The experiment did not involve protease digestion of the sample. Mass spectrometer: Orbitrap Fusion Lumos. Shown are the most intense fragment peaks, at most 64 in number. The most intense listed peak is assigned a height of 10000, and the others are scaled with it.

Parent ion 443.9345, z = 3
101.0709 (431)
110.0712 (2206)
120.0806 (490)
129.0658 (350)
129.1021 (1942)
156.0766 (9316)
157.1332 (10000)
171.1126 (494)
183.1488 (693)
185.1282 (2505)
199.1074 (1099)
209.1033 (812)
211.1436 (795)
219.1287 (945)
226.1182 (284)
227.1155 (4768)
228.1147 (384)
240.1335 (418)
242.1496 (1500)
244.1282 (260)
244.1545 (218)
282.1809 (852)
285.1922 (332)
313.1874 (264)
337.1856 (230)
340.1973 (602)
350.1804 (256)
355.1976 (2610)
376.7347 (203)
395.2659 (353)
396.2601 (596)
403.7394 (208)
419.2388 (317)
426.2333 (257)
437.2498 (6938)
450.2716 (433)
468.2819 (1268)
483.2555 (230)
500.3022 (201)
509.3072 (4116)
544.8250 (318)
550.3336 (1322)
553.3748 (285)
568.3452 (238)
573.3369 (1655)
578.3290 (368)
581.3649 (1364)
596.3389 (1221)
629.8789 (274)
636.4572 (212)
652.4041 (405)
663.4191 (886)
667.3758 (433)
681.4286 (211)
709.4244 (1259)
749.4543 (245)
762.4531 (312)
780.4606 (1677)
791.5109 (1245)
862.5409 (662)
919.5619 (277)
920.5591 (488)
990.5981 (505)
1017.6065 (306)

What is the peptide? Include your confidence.
ALGAPEKLIPIAH - firm, 99%

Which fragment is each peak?
101.0709 → int(GA-CO)
110.0712 → imm(H)
129.0658 → int(GA)
156.0766 → y1
157.1332 → a2
171.1126 → int(LG)
183.1488 → int(IP-CO)
185.1282 → b2
209.1033 → y2-H2O
211.1436 → int(IP)
219.1287 → y4^2
226.1182 → int(GAP)
227.1155 → y2
242.1496 → b3
282.1809 → int(PIA)
285.1922 → a4
313.1874 → b4
337.1856 → int(PEK-H2O)
340.1973 → y3
355.1976 → int(PEK)
395.2659 → int(IPIA)
396.2601 → y7^2
419.2388 → y4-H2O
426.2333 → int(APEK)
437.2498 → y4
468.2819 → int(PEKL)
500.3022 → y9-H2O^2
509.3072 → y9^2
544.8250 → y10^2
550.3336 → y5
573.3369 → y11^2
581.3649 → int(PEKLI)
629.8789 → y12^2
663.4191 → y6
667.3758 → b7
762.4531 → b8-H2O
780.4606 → b8
791.5109 → y7
920.5591 → y8
990.5981 → b10
1017.6065 → y9

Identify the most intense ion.
It is a2 at m/z 157.1332: the first 2 residues (AL), charge 1+, minus CO.

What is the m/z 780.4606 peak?
m/z 780.4606 is b8: the first 8 residues (ALGAPEKL), charge 1+.

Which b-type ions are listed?
b2, b3, b4, b7, b8 and b10.

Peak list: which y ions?
y1, y2, y3, y4, y5, y6, y7, y8, y9, y10, y11 and y12.